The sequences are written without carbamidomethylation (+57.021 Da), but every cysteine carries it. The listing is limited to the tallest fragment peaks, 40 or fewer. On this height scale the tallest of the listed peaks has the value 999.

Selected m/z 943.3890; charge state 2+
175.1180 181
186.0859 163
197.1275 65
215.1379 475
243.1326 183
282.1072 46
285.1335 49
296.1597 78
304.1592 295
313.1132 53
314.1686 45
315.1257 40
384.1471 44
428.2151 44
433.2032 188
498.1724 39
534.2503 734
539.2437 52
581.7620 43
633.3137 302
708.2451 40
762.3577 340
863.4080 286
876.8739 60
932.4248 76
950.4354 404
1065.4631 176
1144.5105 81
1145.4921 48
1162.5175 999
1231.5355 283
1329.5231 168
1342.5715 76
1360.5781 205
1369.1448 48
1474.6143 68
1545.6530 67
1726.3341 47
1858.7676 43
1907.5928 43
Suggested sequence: EIANQ[Deamidated]S[Phospho]PDSTEVTEER
Est. probability: 98%
PTMs: deamidation on Q5 and phosphorylation on S6; Molecular formula: C72H117N20O37P; Intensity explained: 90%; Bond coverage: 14 of 15; Precursor neutral mass: 1884.763 Da
Ions assigned:
175.1180	y1
186.0859	int(AN)
215.1379	a2
243.1326	b2
296.1597	b3-H2O
304.1592	y2
314.1686	b3
315.1257	int(ANQ[Deamidated])
428.2151	b4
433.2032	y3
534.2503	y4
539.2437	b5-H2O
581.7620	y10^2+
633.3137	y5
762.3577	y6
863.4080	y7
932.4248	y8-H2O
950.4354	y8
1065.4631	y9
1144.5105	y10-H2O
1145.4921	y10-NH3
1162.5175	y10
1231.5355	y11-H3PO4
1329.5231	y11
1360.5781	y12-H3PO4
1474.6143	y13-H3PO4
1545.6530	y14-H3PO4

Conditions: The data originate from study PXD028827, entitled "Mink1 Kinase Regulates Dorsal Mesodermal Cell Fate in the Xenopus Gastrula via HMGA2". Source species: Xenopus tropicalis. Sample details: material: whole embryo lysate, soluble fraction; genotype: mink1 crispant; treatment: Cas9 with mink1 sgRNA injection; time: stage 11.5. MS instrument: LTQ Orbitrap Elite.